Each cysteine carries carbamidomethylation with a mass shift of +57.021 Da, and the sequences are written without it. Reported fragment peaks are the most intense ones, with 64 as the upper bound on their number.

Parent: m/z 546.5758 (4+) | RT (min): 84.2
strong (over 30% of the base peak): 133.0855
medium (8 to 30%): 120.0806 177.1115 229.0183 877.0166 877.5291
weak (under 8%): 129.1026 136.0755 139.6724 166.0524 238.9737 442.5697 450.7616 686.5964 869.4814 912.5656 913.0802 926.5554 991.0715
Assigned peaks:
* 450.76 = b8 2+
* 877.02 = b17 2+
* 926.56 = b18 2+ +V
* 991.07 = b19 2+ +E
Peptide candidates: {"KRLQTSSVLVSGLRGLGVEIA": 0.60}

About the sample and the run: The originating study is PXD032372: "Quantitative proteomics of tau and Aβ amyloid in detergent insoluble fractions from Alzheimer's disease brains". Species of origin: Homo sapiens. Recorded for this sample: material: frontal cortex; clinical group: Alzheimer's disease. Digest: Lys-N. Spectra were acquired by HCD fragmentation; the instrument was Orbitrap Eclipse.